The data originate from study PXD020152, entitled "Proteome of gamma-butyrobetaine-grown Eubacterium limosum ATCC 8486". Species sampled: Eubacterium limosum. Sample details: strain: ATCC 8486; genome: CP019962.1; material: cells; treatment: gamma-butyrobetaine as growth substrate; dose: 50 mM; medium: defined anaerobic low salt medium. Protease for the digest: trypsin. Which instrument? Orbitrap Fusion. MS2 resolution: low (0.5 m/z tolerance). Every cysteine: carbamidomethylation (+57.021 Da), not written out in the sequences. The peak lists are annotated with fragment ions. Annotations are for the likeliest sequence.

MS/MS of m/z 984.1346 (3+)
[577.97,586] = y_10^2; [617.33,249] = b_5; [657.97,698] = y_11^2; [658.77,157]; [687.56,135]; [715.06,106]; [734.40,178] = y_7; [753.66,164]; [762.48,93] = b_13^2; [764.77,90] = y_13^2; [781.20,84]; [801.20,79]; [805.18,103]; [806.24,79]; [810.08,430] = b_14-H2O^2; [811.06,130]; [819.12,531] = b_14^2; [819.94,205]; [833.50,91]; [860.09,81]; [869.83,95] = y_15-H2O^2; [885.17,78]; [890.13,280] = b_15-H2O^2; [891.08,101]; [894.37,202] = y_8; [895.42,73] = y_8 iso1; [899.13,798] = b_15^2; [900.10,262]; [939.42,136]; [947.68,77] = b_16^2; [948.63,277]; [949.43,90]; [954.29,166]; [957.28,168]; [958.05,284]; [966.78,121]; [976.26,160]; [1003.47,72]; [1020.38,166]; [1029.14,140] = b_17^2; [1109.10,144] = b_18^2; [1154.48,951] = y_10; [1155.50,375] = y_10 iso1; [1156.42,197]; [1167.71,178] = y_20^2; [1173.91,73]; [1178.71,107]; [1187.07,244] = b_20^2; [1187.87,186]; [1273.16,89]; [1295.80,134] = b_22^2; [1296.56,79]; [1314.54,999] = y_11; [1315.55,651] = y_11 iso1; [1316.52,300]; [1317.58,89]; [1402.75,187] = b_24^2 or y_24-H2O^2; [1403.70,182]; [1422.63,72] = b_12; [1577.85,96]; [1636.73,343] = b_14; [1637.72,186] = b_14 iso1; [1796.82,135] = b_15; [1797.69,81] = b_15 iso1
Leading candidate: KFMPLPYTDTVETICPYCGVGCTLK
Confidence: 0.90
PTMs: only the fixed ones
Calculated mass: 2949.3785 Da
Error: +1.2 ppm